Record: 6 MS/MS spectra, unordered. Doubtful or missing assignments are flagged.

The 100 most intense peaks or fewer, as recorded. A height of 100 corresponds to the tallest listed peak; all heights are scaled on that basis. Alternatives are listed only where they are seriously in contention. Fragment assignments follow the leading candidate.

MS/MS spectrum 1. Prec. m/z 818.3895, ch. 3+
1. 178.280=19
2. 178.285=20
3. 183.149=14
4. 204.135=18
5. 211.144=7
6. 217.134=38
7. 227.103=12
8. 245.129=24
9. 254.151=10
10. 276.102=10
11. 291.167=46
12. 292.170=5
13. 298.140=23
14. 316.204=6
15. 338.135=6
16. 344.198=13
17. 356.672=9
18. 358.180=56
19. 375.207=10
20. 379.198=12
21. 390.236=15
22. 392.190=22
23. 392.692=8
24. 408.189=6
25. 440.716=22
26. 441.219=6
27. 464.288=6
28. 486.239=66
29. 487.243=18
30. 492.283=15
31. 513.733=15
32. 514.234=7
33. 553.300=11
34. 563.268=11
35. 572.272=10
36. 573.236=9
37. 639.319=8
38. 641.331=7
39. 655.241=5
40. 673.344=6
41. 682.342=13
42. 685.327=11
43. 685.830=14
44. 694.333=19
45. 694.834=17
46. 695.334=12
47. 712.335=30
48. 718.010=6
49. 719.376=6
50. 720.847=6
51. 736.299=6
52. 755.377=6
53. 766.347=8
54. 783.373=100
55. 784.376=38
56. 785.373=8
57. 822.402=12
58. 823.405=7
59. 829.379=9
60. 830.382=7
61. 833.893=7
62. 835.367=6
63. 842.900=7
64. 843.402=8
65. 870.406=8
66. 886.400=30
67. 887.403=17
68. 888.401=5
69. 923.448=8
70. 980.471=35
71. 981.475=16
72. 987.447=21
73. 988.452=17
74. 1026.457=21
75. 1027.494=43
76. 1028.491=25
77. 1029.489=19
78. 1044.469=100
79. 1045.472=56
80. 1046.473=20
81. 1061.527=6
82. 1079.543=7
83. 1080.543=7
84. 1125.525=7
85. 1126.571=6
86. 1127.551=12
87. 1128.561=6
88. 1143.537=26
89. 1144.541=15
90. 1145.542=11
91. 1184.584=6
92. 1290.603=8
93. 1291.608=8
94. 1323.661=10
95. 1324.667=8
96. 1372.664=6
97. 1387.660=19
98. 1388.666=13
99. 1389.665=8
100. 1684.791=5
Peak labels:
y10: 1044.469
y10 isotope: 1045.472
y10-CH4SO: 980.471
y8: 886.400
y11: 1143.537
y10-H2O: 1026.457
y9: 987.447
y10 2nd isotope: 1046.473
y13++: 694.333
y13: 1387.660
y13++ isotope: 694.834
y8 isotope: 887.403
y9 isotope: 988.452
y10-CH4SO isotope: 981.475
b5: 492.283
y11 isotope: 1144.541
y10-H2O++: 513.733
y13-NH3++: 685.830
y6: 682.342
y13 isotope: 1388.666
y13++ 2nd isotope: 695.334
b4: 379.198
y11-H2O++: 563.268
y11 2nd isotope: 1145.542
y13-H2O++: 685.327
a3: 254.151
y11++: 572.272
y13-CH4SO: 1323.661
y7: 829.379
b6: 639.319
y12 isotope: 1291.608
y12: 1290.603
y13-CH4SO isotope: 1324.667
y13 2nd isotope: 1389.665
y11-CH4SO isotope: 1080.543
y11-H2O: 1125.525
y10-H2O++ isotope: 514.234
y11-CH4SO: 1079.543
y7 isotope: 830.382
y8 2nd isotope: 888.401
Peptide matches:
  [Gln->pyro-Glu]-QAVPLM[Oxidation]NPESPFVGTGM[Oxidation]EHVAAR (0.90)
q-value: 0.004 | Measured neutral mass: 2452.147 Da

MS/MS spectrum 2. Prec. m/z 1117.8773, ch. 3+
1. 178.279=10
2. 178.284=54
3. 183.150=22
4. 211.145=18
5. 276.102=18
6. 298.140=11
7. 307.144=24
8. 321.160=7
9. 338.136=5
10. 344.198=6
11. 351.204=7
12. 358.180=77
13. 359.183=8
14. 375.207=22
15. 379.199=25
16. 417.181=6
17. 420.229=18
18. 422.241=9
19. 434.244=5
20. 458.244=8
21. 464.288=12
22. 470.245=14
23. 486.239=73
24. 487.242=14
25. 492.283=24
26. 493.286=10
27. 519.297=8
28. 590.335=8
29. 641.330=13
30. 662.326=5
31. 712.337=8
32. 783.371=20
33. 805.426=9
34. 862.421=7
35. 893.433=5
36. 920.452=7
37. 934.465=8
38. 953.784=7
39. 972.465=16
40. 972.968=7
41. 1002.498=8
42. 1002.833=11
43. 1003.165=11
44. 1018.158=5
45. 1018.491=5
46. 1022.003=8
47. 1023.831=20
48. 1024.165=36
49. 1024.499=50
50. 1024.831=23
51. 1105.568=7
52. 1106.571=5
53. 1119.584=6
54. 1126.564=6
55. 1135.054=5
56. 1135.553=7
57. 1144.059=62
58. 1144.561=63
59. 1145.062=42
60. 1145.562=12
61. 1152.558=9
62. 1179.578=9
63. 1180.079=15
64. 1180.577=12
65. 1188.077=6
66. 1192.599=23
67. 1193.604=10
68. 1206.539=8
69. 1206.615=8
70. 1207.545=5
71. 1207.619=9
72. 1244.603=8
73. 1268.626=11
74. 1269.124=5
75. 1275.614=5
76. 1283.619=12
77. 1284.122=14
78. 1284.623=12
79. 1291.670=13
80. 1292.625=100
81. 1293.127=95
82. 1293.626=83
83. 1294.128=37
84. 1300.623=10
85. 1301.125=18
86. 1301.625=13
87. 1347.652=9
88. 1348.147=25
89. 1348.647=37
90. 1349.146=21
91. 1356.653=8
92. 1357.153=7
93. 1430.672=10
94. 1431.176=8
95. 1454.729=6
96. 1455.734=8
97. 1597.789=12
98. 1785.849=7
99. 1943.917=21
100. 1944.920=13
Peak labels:
b12-NH3: 1292.625
b12-NH3 isotope: 1293.626
internal PLM[Oxidation]: 358.180
b4-NH3: 379.199
y2: 307.144
b5-NH3: 492.283
y19: 1943.917
y3: 420.229
y19++: 972.465
y19 isotope: 1944.920
y15: 1597.789
b5-NH3 isotope: 493.286
y12 isotope: 1207.619
y8: 805.426
y20++: 1022.003
y12: 1206.615
internal PLM[Oxidation] isotope: 359.183
y5: 590.335
y4: 519.297
y19++ isotope: 972.968
y17: 1785.849
y9: 920.452
y11: 1119.584
y17++: 893.433
y29+++: 1018.491
Peptide matches:
  QAVPLM[Oxidation]NPESP[Oxidation]IVGTGMEYVSAKDSGAAVIC[Carbamidomethyl]K (0.80)
  QAVPLM[Oxidation]NP[Oxidation]ESPIVGTGMEYVSAKDSGAAVIC[Carbamidomethyl]K (0.10)
Measured neutral mass: 3350.610 Da

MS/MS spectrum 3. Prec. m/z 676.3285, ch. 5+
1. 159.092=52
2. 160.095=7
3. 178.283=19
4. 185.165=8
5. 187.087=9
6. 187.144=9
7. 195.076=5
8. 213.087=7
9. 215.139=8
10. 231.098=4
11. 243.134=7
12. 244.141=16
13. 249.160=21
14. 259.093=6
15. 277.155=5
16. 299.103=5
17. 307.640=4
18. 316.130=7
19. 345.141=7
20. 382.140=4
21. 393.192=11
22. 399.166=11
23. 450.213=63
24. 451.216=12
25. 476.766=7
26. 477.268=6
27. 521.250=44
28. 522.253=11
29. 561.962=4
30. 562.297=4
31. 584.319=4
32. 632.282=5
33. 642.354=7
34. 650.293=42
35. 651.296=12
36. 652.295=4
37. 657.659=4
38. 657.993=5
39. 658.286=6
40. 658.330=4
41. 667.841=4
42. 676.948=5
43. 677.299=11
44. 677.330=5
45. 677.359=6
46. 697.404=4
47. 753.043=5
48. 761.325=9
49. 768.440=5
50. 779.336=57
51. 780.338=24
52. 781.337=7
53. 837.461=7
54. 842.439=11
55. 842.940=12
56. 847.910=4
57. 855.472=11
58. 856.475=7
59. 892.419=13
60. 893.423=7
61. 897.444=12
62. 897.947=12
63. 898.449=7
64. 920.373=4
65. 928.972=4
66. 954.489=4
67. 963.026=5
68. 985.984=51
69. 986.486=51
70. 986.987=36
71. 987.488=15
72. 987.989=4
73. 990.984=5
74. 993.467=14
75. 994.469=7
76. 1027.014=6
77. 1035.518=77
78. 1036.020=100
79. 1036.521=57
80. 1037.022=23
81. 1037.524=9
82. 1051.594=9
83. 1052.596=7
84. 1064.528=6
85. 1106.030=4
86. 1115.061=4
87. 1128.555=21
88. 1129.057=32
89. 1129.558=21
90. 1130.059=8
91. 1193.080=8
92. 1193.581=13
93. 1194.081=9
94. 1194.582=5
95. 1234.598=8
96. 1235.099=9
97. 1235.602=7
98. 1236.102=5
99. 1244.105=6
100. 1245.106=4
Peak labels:
b19++ isotope: 1036.020
b19++: 1035.518
y4: 450.213
b19++ 2nd isotope: 1036.521
y7: 779.336
imm W: 159.092
b18++: 985.984
b18++ isotope: 986.486
y5: 521.250
y6: 650.293
b18++ 2nd isotope: 986.987
b20++ isotope: 1129.057
y7 isotope: 780.338
b19++ 3rd isotope: 1037.022
b20++ 2nd isotope: 1129.558
b20++: 1128.555
a2: 249.160
y2-H2O: 244.141
b18++ 3rd isotope: 987.488
y9: 993.467
b21++ isotope: 1193.581
y8: 892.419
y4 isotope: 451.216
y6 isotope: 651.296
b8: 855.472
y3: 393.192
y5 isotope: 522.253
b22-H2O++ isotope: 1235.099
b10: 1051.594
b21++ 2nd isotope: 1194.081
internal TL-CO: 187.144
y7-H2O: 761.325
b20++ 3rd isotope: 1130.059
b22-H2O++: 1234.598
internal TL: 215.139
b21++: 1193.080
internal WE: 316.130
y8 isotope: 893.423
internal ET-H2O: 213.087
b9++: 476.766
b10 isotope: 1052.596
y9 isotope: 994.469
y7 2nd isotope: 781.337
b8-H2O: 837.461
b8 isotope: 856.475
b22-H2O++ 2nd isotope: 1235.602
internal LE: 243.134
imm W isotope: 160.095
internal EE: 259.093
b9++ isotope: 477.268
b19-NH3++: 1027.014
y6-H2O: 632.282
b18+++ isotope: 657.993
b22-H2O++ 3rd isotope: 1236.102
b7: 768.440
b21++ 3rd isotope: 1194.582
b2: 277.155
b6: 697.404
b5: 584.319
b18+++: 657.659
internal ET: 231.098
b18+++ 2nd isotope: 658.330
y6 2nd isotope: 652.295
Peptide matches:
  YLGIHIASPVFDGAREEDVWETLEEAGMSR (0.99)
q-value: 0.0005 | Measured neutral mass: 3376.606 Da

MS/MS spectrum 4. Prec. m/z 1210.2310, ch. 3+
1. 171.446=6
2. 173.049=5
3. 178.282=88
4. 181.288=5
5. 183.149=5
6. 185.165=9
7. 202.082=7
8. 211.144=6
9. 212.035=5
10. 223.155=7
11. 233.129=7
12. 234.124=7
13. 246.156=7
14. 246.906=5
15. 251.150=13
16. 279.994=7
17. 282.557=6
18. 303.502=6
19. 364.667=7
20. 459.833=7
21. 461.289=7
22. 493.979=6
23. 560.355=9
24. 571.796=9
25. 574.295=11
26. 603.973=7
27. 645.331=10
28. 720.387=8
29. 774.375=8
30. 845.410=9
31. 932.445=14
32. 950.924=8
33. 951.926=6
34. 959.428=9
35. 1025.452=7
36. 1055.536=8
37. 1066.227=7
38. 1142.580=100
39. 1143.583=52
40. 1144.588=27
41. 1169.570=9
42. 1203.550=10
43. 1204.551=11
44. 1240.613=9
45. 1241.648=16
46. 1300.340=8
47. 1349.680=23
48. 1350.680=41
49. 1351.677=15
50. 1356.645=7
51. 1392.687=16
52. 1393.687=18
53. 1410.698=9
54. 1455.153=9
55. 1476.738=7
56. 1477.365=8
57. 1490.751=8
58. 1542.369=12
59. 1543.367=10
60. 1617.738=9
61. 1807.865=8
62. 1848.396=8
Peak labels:
b2: 251.150
y5: 574.295
precursor-NH3+++: 1204.551
y6: 645.331
b17++: 959.428
b10: 1169.570
b14: 1617.738
b5: 560.355
b11: 1240.613
y27++: 1455.153
b6: 720.387
b9: 1055.536
y7: 774.375
y14-NH3: 1476.738
y2: 246.156
b4: 461.289
a2: 223.155
Peptide matches:
  LHPLVC[Carbamidomethyl]TAYNADFDGDQM[Oxidation]AVHVPLSSEAQAEAR (0.70)
  LHPLVC[Carbamidomethyl]TAYNADFDGDQMAVH[Oxidation]VPLSSEAQAEAR (0.15)
  anything else (0.15)
Measured neutral mass: 3627.671 Da

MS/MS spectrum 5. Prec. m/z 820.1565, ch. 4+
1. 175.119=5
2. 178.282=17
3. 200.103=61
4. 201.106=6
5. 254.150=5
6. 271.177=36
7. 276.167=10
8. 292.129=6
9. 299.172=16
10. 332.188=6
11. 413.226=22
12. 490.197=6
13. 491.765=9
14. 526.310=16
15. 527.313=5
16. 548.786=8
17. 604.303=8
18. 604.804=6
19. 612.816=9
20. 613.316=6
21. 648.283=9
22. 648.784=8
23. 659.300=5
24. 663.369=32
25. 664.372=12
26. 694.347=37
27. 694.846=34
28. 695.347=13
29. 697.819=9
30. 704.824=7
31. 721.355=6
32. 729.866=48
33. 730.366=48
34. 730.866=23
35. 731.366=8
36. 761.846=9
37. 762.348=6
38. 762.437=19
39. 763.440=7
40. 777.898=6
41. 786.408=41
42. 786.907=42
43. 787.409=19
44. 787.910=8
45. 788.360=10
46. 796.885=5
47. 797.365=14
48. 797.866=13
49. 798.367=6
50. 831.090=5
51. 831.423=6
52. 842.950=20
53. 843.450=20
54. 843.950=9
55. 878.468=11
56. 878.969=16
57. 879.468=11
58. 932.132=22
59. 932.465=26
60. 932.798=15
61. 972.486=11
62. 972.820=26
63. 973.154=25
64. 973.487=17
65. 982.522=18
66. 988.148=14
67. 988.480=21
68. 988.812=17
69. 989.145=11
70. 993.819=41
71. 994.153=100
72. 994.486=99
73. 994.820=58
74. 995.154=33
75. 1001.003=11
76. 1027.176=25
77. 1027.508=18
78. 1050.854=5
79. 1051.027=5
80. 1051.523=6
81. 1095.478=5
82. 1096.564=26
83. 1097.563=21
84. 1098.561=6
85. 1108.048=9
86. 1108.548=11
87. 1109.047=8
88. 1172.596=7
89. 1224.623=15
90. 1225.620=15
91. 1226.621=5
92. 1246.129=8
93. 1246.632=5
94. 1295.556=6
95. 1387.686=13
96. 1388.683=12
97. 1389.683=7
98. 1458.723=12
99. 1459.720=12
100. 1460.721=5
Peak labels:
y26+++ isotope: 994.153
y26+++ 2nd isotope: 994.486
b3: 200.103
y26+++ 3rd isotope: 994.820
y12++ isotope: 730.366
y12++: 729.866
y13++ isotope: 786.907
y26+++: 993.819
y13++: 786.408
y11++: 694.347
a4: 271.177
y11++ isotope: 694.846
y5: 663.369
y9: 1096.564
y12++ 2nd isotope: 730.866
y3: 413.226
y9 isotope: 1097.563
y14++ isotope: 843.450
y14++: 842.950
y13++ 2nd isotope: 787.409
y6: 762.437
y8: 982.522
y4: 526.310
b4: 299.172
y15++ isotope: 878.969
y10: 1224.623
y10 isotope: 1225.620
b16++: 797.365
y11: 1387.686
b16++ isotope: 797.866
y11++ 2nd isotope: 695.347
y12: 1458.723
y11 isotope: 1388.683
y12 isotope: 1459.720
y5 isotope: 664.372
y19++ isotope: 1108.548
y15++: 878.468
y15++ 2nd isotope: 879.468
y2: 276.167
b9: 788.360
b15++: 761.846
y19++: 1108.048
y10++: 612.816
y14++ 2nd isotope: 843.950
y8++: 491.765
y12++ 3rd isotope: 731.366
y10-NH3++: 604.303
y13++ 3rd isotope: 787.910
y9++: 548.786
y19++ 2nd isotope: 1109.047
y11 2nd isotope: 1389.683
y6 isotope: 763.440
b16++ 2nd isotope: 798.367
y18++ isotope: 1051.523
b15++ isotope: 762.348
y13-NH3++: 777.898
y9 2nd isotope: 1098.561
y12-NH3++: 721.355
y5++: 332.188
y10-NH3++ isotope: 604.804
y10++ isotope: 613.316
b3 isotope: 201.106
internal YQ: 292.129
y10 2nd isotope: 1226.621
y12 2nd isotope: 1460.721
y1: 175.119
y18++: 1051.027
y4 isotope: 527.313
Peptide matches:
  AGAVGEGM[Oxidation]VFKNTDEALLAYQNGYVHLHTR (0.99)
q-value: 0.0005 | Measured neutral mass: 3276.597 Da

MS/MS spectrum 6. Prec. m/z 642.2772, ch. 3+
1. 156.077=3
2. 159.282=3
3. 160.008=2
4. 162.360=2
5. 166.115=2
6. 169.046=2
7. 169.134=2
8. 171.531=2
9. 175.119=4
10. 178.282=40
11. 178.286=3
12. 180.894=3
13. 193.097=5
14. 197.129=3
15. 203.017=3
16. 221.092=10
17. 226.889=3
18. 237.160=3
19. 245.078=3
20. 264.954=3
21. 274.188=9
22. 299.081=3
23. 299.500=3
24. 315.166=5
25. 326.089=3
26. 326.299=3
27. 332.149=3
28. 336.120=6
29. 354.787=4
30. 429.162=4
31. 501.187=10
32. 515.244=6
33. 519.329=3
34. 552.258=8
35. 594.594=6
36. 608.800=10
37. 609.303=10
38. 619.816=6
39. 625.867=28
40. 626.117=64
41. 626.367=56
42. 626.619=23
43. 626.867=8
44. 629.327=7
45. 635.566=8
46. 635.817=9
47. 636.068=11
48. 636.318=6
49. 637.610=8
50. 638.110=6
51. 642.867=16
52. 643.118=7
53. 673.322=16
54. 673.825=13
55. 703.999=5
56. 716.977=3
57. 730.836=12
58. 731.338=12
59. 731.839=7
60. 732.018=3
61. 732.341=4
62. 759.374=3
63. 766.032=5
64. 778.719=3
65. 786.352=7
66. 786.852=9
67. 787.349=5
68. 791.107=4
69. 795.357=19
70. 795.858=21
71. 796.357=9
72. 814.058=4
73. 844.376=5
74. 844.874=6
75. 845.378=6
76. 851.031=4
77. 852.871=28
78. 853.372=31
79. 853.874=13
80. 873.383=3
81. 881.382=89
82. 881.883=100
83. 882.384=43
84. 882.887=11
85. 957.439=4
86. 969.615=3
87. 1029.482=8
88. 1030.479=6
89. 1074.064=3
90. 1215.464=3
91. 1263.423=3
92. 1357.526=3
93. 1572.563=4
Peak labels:
y14++ isotope: 881.883
y14++: 881.382
y14++ 2nd isotope: 882.384
y13++ isotope: 853.372
y13++: 852.871
y12++ isotope: 795.858
y12++: 795.357
y10++: 673.322
y10++ isotope: 673.825
y13++ 2nd isotope: 853.874
y11++: 730.836
y11++ isotope: 731.338
y14++ 3rd isotope: 882.887
y9++: 608.800
y9++ isotope: 609.303
b2: 221.092
y12-H2O++ isotope: 786.852
y12++ 2nd isotope: 796.357
y8++: 552.258
y11++ 2nd isotope: 731.839
y12-H2O++: 786.352
b3: 336.120
y12-H2O++ 2nd isotope: 787.349
a2: 193.097
y1: 175.119
y7-NH3: 957.439
y11++ 3rd isotope: 732.341
y2++: 166.115
Peptide matches:
  YGDEDELEQEQEERR (0.99)
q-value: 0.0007 | Measured neutral mass: 1923.810 Da

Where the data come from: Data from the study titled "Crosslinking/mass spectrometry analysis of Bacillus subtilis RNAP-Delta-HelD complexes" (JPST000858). Proteolysis was carried out with trypsin. Instrument = Orbitrap Fusion Lumos.